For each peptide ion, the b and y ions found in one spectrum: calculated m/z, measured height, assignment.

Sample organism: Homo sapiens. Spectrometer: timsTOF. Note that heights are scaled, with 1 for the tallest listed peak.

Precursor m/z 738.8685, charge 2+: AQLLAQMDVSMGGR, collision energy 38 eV
313.187 ... 0.583 b3
420.202 ... 1.000 y4
426.271 ... 0.609 b4
497.308 ... 0.313 b5
507.234 ... 0.739 y5
606.303 ... 0.409 y6
625.367 ... 0.304 b6
721.330 ... 0.296 y7
852.370 ... 0.496 y8
980.429 ... 0.644 y9
1051.466 ... 0.469 y10
1164.550 ... 0.426 y11
1277.634 ... 0.191 y12

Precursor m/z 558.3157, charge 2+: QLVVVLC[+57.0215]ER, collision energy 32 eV
341.218 ... 0.308 b3
440.287 ... 0.316 b4
464.192 ... 0.376 y3
577.276 ... 0.517 y4
676.345 ... 0.953 y5
775.413 ... 1.000 y6
874.482 ... 0.423 y7
987.566 ... 0.321 y8

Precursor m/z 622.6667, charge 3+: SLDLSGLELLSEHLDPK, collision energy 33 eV
316.150 ... 0.722 b3
472.277 ... 0.405 y4
675.867 ... 1.000 y12^2
825.410 ... 0.659 y7
938.494 ... 0.238 y8
1051.578 ... 0.421 y9

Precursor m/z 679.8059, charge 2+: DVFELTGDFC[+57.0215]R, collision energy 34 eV
215.103 ... 0.874 b2
335.150 ... 0.374 y2
362.171 ... 0.765 b3
482.218 ... 1.000 y3
491.214 ... 0.295 b4
597.245 ... 0.404 y4
604.298 ... 0.603 b5
654.266 ... 0.476 y5
755.314 ... 0.723 y6
868.398 ... 0.825 y7
997.441 ... 0.169 y8
1144.509 ... 0.355 y9

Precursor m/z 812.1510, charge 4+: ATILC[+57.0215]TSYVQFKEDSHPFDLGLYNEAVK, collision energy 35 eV
286.176 ... 1.000 b3
399.260 ... 0.410 b4
560.304 ... 0.440 y5
660.339 ... 0.284 b6
683.356 ... 0.172 y12^2
723.367 ... 0.284 y6
747.371 ... 0.470 b7
795.402 ... 0.679 y14^2
836.451 ... 0.455 y7
893.473 ... 0.470 y8
917.436 ... 0.649 y16^2
989.472 ... 0.589 b17^2
1119.047 ... 0.164 y19^2
1120.520 ... 0.500 b19^2
1365.705 ... 0.306 y12

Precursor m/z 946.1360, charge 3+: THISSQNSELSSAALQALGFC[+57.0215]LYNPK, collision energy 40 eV
358.208 ... 0.868 y3
521.272 ... 0.703 y4
655.832 ... 1.000 y11^2
671.815 ... 0.504 b13^2
707.334 ... 0.884 b14^2
712.374 ... 0.818 y12^2
763.876 ... 0.636 b15^2
794.387 ... 0.438 y6
827.905 ... 0.604 b16^2
855.396 ... 0.198 b8
863.424 ... 0.595 b17^2
919.966 ... 0.703 b18^2
941.455 ... 0.529 y7
948.477 ... 0.471 b19^2
998.476 ... 0.645 y8
1097.522 ... 0.074 b10
1111.560 ... 0.496 y9
1182.598 ... 0.182 y10
1184.554 ... 0.413 b11
1297.121 ... 0.421 b24^2
1310.656 ... 0.091 y11
1413.661 ... 0.099 b14

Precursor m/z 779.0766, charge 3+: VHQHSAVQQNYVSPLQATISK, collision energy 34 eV
472.774 ... 0.991 y9^2
519.314 ... 0.689 y5
565.279 ... 0.983 b10^2
646.810 ... 1.000 b11^2
660.321 ... 0.354 b6
696.344 ... 0.957 b12^2
759.390 ... 0.569 b7
857.509 ... 0.672 y8
887.448 ... 0.621 b8
944.541 ... 0.388 y9
1015.507 ... 0.371 b9
1043.609 ... 0.896 y10

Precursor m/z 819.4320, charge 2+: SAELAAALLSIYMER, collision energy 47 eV
288.119 ... 1.000 b3
304.162 ... 0.591 y2
401.203 ... 0.423 b4
472.240 ... 0.389 b5
543.277 ... 0.295 b6
598.265 ... 0.349 y4
614.314 ... 0.597 b7
711.349 ... 0.141 y5
727.398 ... 0.349 b8
798.381 ... 0.624 y6
911.466 ... 0.195 y7
1024.550 ... 0.309 y8
1095.587 ... 0.523 y9
1166.624 ... 0.416 y10
1237.661 ... 0.215 y11

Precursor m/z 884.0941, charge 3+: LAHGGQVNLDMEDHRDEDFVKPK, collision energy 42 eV
244.166 ... 0.719 y2
322.187 ... 0.790 b3
372.261 ... 0.833 y3
564.289 ... 0.825 b6
618.397 ... 0.702 y5
635.831 ... 0.623 y10^2
663.357 ... 0.623 b7
823.386 ... 0.842 y13^2
890.484 ... 0.553 b9
959.429 ... 0.693 b17^2
994.463 ... 0.360 y16^2
1005.511 ... 0.368 b10
1016.943 ... 0.631 b18^2
1043.997 ... 0.219 y17^2
1090.477 ... 0.754 b19^2
1136.537 ... 0.772 y19^2
1136.552 ... 0.333 b11
1140.011 ... 0.562 b20^2
1165.047 ... 0.921 y20^2
1204.058 ... 1.000 b21^2

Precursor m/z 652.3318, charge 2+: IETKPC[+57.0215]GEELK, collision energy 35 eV
344.182 ... 0.377 b3
389.239 ... 0.437 y3
472.277 ... 0.222 b4
735.334 ... 0.485 y6
832.387 ... 1.000 y7
915.424 ... 0.162 b8
1044.467 ... 0.293 b9
1061.530 ... 0.084 y9

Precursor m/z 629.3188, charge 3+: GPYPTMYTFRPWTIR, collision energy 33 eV
318.145 ... 0.250 b3
415.198 ... 0.208 b4
516.245 ... 0.289 b5
538.804 ... 0.381 y8^2
620.335 ... 0.331 y9^2
672.383 ... 0.346 y5
685.856 ... 0.246 y10^2
736.379 ... 0.562 y11^2
749.353 ... 0.204 b12^2
784.906 ... 1.000 y12^2
866.437 ... 0.554 y13^2
1076.600 ... 0.269 y8

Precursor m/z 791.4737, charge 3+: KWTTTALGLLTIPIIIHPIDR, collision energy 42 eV
315.182 ... 0.577 b2
430.237 ... 0.665 b8^2
500.283 ... 0.893 y4
537.327 ... 1.000 y9^2
593.845 ... 0.758 b11^2
593.869 ... 0.577 y10^2
618.325 ... 0.302 b5
637.342 ... 0.591 y5
689.362 ... 0.060 b6
750.426 ... 0.315 y6
802.446 ... 0.289 b7
859.467 ... 0.403 b8
863.510 ... 0.980 y7
972.551 ... 0.671 b9
976.594 ... 0.570 y8
1073.647 ... 0.597 y9
1085.635 ... 0.490 b10
1186.683 ... 0.295 b11
1186.731 ... 0.329 y10
1287.778 ... 0.235 y11
1299.767 ... 0.074 b12

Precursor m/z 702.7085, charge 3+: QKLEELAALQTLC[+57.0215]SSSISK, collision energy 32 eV
406.729 ... 0.133 b7^2
441.223 ... 0.622 y8^2
442.248 ... 0.741 b8^2
499.287 ... 0.459 b4
521.293 ... 0.593 y5
608.325 ... 1.000 y6
613.343 ... 0.622 b11^2
628.330 ... 0.459 b5
683.356 ... 0.215 y13^2
741.414 ... 0.600 b6
768.356 ... 0.926 y7
812.451 ... 0.326 b7
881.440 ... 0.400 y8
883.488 ... 0.385 b8
982.487 ... 0.326 y9
996.572 ... 0.333 b9
1110.546 ... 0.185 y10
1124.631 ... 0.200 b10
1223.630 ... 0.378 y11
1225.679 ... 0.207 b11

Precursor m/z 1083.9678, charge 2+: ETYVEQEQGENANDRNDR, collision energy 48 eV
394.161 ... 0.989 b3
560.290 ... 1.000 y4
675.317 ... 0.667 y5
789.360 ... 0.478 y6
1064.453 ... 0.300 b9